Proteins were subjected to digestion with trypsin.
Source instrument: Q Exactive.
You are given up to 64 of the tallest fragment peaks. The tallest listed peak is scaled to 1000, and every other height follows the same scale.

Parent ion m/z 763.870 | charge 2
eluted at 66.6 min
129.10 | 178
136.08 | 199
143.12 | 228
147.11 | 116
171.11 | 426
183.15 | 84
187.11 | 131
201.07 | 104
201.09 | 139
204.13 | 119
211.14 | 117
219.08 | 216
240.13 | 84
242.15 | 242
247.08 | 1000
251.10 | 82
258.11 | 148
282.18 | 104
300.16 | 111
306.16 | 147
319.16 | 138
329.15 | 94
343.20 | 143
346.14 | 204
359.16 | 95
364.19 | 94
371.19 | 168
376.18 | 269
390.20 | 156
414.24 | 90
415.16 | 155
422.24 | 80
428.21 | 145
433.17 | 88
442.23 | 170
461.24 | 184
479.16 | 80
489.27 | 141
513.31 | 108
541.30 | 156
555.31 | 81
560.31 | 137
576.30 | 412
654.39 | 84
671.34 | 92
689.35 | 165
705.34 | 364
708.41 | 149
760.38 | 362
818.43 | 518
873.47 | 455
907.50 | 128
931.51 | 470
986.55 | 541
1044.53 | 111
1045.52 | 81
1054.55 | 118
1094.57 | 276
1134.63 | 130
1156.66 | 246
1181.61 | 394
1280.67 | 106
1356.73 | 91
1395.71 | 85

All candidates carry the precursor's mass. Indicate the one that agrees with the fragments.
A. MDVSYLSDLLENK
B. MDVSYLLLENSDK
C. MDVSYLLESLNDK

Option C.

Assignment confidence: strong
Interpreted peaks: 147.11 is y1+; 376.18 is y3+; 489.27 is y4+; 576.30 is y5+; 705.34 is y6+; 818.43 is y7+; 931.51 is y8+; 1094.57 is y9+; 1181.61 is y10+; 1280.67 is y11+; 1395.71 is y12+; 247.08 is b2+; 346.14 is b3+; 433.17 is b4+; 129.10 is y1-H2O+; 359.16 is y3-NH3+; 689.35 is y12-H2O++; 415.16 is b4-H2O+; 219.08 is a2+; 187.11 is int VS; 251.10 is int SY; 364.19 is int SYL; 136.08 is immonium Y
Apparently also in the isolation window: VAAEGIILAEVAADGK/2 at m/z 763.93, with 171.11 is b2+; 204.13 is y2+; 242.15 is b3+; 319.16 is y3+; 371.19 is b4+; 390.20 is y4+; 428.21 is b5+; 461.24 is y5+; 541.30 is b6+; 560.31 is y6+; 654.39 is b7+; 760.38 is y8+; 873.47 is y9+; 986.55 is y10+; 1156.66 is y12+; 1356.73 is y14+